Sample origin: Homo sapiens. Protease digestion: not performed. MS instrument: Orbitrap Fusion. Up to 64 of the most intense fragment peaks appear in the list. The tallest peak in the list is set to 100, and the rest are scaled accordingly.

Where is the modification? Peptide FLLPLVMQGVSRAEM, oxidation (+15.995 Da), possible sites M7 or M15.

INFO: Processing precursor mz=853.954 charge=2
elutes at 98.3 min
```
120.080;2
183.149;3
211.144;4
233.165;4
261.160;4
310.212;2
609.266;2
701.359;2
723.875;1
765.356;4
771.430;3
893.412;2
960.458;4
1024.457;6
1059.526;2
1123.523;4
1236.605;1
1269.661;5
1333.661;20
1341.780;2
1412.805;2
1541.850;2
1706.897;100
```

The site is M15, and the peptide is written FLLPLVMQGVSRAEM[Oxidation]. Evidence: y7 at 765.356, b14++ at 771.430 and y8 at 893.412. Fits M15. Does not fit M7.

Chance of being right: 99%
Peak labels:
- 120.080: imm(F)
- 233.165: a2
- 261.160: b2
- 310.212: internal-PLV
- 609.266: y5
- 701.359: y7-CH4SO
- 723.875: y13++
- 765.356: y7
- 771.430: b14++
- 893.412: y8
- 960.458: y9-CH4SO
- 1024.457: y9
- 1059.526: y10-CH4SO
- 1123.523: y10
- 1236.605: y11
- 1269.661: y12-CH4SO
- 1333.661: y12
- 1341.780: b12
- 1412.805: b13
- 1541.850: b14
- 1706.897: prec